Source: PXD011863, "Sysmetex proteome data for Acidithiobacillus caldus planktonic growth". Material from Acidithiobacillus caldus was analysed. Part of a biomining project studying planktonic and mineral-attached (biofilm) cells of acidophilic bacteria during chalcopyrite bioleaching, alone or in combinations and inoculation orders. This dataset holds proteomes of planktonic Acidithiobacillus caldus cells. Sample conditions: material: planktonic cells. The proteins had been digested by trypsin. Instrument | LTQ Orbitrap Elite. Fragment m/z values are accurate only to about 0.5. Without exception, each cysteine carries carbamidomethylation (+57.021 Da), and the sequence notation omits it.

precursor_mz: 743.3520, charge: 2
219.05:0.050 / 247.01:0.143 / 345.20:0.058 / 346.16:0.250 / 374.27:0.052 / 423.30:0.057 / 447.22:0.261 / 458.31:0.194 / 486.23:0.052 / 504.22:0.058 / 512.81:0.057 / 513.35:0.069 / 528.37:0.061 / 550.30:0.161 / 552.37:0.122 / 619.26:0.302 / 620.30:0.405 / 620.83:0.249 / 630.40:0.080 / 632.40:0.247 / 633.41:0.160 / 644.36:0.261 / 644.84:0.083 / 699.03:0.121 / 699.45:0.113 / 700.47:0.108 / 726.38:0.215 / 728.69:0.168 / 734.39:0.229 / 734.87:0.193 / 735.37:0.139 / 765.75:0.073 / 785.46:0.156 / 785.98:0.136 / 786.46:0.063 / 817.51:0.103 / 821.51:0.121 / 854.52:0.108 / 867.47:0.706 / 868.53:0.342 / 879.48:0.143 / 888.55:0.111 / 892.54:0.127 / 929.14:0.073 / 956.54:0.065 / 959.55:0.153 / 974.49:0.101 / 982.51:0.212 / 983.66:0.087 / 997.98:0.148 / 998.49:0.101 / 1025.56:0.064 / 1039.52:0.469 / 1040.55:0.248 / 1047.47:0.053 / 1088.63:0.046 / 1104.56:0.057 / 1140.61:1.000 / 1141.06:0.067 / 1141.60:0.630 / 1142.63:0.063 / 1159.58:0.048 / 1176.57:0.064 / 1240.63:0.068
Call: DMVTGDPAFELYK (prob. 0.99)
PTMs: none
Molecular formula: C67H100N14O22S
Error: +2.5 ppm
Explained intensity: 48%
Backbone bonds with an ion: 9 of 12
From protein: Glycine cleavage system protein H (BAE27_03040, A0A1E7YPW9)
Residues: 121-133
Stretches of unproven order: D1-M2, P7-A8, Y12-K13
Explained peaks: 219.05: a2, 247.01: b2, 346.16: b3, 423.30: y3, 447.22: b4, 486.23: b5-H2O, 504.22: b5, 552.37: y4, 619.26: b6, 620.30: y11++, 699.45: y5, 734.39: precursor-H2O++, 867.47: y7, 868.53: y7 13C, 982.51: y8, 983.66: y8 13C, 1039.52: y9, 1040.55: y9 13C, 1140.61: y10, 1176.57: b11